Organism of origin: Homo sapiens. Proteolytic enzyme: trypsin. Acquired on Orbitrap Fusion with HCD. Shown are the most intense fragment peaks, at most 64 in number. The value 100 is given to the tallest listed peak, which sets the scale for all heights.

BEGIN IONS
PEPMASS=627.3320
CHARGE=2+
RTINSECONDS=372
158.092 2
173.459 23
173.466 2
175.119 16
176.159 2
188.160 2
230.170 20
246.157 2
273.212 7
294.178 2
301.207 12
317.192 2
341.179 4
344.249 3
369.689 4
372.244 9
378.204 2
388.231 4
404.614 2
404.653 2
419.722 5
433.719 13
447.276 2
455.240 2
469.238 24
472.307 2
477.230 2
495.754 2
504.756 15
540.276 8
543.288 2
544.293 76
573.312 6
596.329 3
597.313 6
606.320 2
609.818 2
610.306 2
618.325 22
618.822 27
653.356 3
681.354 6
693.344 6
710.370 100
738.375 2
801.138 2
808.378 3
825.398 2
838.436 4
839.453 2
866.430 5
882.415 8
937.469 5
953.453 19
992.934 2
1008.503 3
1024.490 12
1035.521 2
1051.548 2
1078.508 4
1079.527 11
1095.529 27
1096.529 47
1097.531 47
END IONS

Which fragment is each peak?
710.37  y7
544.29  b4
618.82  parent-NH3^2+
469.24  b8^2+
618.33  parent-H2O^2+
230.17  tag ion
953.45  y10
175.12  y1
504.76  b9^2+
433.72  b7^2+
301.21  b1
372.24  b2
882.42  y9
540.28  b10^2+
273.21  a1
573.31  y6
693.34  y7-NH3
681.35  b5
937.47  b8
866.43  b7
369.69  b6^2+
341.18  b5^2+
388.23  y4
838.44  a7
1008.50  b9
344.25  a2
653.36  a5
738.38  b6
317.19  y3
158.09  y1-NH3
825.40  y8
495.75  b9-H2O^2+
477.23  y10^2+
246.16  y2

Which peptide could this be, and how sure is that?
{"[TMT6plex]-AAGDHGQAAAR": 0.99}

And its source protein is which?
Testis-specific Y-encoded-like protein 5 (TSPYL5, Q86VY4), residues 93 to 103.

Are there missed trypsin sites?
No.

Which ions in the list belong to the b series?
b1, b2, b4, b5, b6, b7, b8, b9 and b10.

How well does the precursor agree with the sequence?
Using the theoretical m/z of 627.3310, one obtains an error of +1.5 ppm.